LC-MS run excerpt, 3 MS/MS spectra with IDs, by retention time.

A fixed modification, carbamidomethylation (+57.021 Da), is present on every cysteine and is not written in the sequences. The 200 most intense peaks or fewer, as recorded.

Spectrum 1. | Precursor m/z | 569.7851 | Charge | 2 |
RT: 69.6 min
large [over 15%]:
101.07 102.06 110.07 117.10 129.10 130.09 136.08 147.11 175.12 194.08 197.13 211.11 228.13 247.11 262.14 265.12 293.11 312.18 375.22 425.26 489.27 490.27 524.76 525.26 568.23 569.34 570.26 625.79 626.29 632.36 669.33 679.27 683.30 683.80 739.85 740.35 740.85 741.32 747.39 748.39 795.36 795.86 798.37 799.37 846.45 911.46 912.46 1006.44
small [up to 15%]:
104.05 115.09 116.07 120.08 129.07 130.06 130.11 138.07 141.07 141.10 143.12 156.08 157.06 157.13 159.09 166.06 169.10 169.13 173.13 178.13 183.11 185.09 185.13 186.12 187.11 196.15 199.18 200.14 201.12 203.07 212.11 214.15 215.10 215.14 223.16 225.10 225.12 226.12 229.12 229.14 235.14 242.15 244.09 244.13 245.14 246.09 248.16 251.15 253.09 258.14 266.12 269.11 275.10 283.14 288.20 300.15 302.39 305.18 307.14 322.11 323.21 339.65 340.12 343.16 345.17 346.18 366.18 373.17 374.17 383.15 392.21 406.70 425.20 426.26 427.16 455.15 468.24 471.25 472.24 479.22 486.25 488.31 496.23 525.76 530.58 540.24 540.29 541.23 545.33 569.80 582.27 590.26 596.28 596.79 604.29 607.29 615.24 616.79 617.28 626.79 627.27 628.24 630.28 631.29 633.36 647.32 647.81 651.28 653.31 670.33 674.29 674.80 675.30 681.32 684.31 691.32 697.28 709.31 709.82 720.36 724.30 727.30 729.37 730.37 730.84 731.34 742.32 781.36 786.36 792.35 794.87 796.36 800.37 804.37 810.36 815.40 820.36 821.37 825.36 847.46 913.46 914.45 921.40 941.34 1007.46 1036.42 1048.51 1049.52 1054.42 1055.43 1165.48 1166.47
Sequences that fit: {"EYVDSGLLDK": "99%"}
Precursor mass error: +0.2 ppm
Bonds covered: 8 of 9
Protein: Sorting nexin-19 (Snx19, Q6P4T1)
What each peak is: a1 (102.06) | y1-H2O (129.10) | y1-NH3 (130.09) | y1-H2O M+1 (130.11) | Y immonium (136.08) | y1 (147.11) | y2-H2O (244.13) | y2 (262.14) | a2 (265.12) | a2 M+1 (266.12) | b2-H2O (275.10) | b2 (293.11) | y3 (375.22) | y4 (488.31) | y5 (545.33) | y6 (632.36) | y6 M+1 (633.36) | y7-H2O (729.37) | y7 (747.39) | y7 M+1 (748.39) | y8 (846.45) | y8 M+1 (847.46)

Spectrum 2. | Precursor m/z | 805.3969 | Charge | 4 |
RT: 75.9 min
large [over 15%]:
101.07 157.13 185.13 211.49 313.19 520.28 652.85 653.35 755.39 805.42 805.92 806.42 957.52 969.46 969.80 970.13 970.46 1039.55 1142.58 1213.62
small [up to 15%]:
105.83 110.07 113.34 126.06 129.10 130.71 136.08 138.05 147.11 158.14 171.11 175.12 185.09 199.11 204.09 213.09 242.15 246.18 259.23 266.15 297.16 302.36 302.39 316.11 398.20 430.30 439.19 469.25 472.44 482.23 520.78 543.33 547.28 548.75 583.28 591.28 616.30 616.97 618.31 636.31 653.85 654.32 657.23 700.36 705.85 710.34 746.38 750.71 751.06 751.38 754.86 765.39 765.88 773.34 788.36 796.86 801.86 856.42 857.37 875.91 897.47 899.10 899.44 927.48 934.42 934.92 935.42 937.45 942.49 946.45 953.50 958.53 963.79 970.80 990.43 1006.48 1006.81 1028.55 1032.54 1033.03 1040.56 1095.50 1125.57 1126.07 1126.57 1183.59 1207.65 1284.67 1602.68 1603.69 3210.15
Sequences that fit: {"ALQPDEAEDWPGRPQSHPPAPPVQAPSTSR": "90%"}
Precursor mass error: +1.4 ppm
Bonds covered: 13 of 29
Protein: Proline-rich transmembrane protein 3 (Prrt3, Q6PE13)
What each peak is: Q immonium (101.07) | H immonium (110.07) | a2 (157.13) | a2 M+1 (158.14) | y1 (175.12) | b2 (185.13) | int(PPA) (266.15) | int(QAP) (297.16) | b3 (313.19) | int(DEA) (316.11) | y10^2+ (520.28) | y10^2+ M+1 (520.78) | y5 (547.28) | y6 (618.31) | b6-H2O (636.31) | y13^2+ (652.85) | y13^2+ M+1 (653.35) | y13^2+ M+2 (653.85) | b6 (654.32) | int(PDEAED) (657.23) | y7 (746.38) | y21^3+ (750.71) | y21^3+ M+1 (751.06) | y21^3+ M+2 (751.38) | b14-NH3^2+ (773.34) | y9 (942.49) | y27^3+ (969.46) | y27^3+ M+1 (969.80) | y27^3+ M+2 (970.13) | y27^3+ M+3 (970.46) | b18^2+ (1006.48) | y20^2+ (1032.54) | y20^2+ M+1 (1033.03) | y10 (1039.55) | y10 M+1 (1040.56) | y21^2+ (1125.57) | y21^2+ M+1 (1126.07) | y21^2+ M+2 (1126.57) | y12 (1207.65)
Likely interfering peptide: TPQAANAPDLSDAIVK (2+), giving y1 (147.11) | b2 (199.11) | y2 (246.18) | b4 (398.20) | y4 (430.30) | b5 (469.25) | b6 (583.28) | y9 (957.52) | y10 (1028.55) | y12 (1213.62) | y13 (1284.67)

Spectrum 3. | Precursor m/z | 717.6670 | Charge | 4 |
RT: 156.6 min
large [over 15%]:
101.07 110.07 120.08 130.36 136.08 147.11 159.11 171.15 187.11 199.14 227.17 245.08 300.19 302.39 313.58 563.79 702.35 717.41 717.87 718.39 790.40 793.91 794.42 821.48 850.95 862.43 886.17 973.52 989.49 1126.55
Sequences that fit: {"VVTPIIISVFVLALYLHAQQVESTAR": "90%"}
Precursor mass error: +2.4 ppm
Bonds covered: 7 of 25
What each peak is: Q immonium (101.07) | H immonium (110.07) | F immonium (120.08) | Y immonium (136.08) | int(SV-CO) (159.11) | a2 (171.15) | int(SV) (187.11) | b2 (199.14) | int(II) (227.17) | b3 (300.19) | y10^2+ (563.79) | y7 (790.40) | y14^2+ (793.91) | y14^2+ M+1 (794.42) | y17^2+ (973.52) | y9 (989.49) | y10 (1126.55)

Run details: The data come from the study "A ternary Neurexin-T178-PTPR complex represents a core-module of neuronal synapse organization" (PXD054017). Species listed for the study: Mus musculus and Rattus norvegicus. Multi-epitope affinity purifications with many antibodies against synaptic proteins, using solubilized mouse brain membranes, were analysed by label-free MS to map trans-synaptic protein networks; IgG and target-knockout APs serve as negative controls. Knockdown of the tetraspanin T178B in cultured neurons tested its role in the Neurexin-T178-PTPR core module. Recorded for this sample: material: brain membrane fraction; treatment: none (input membranes); method: Q Exactive HF-X, HCD top25. Proteins were subjected to digestion with trypsin. Fragmentation mode: HCD.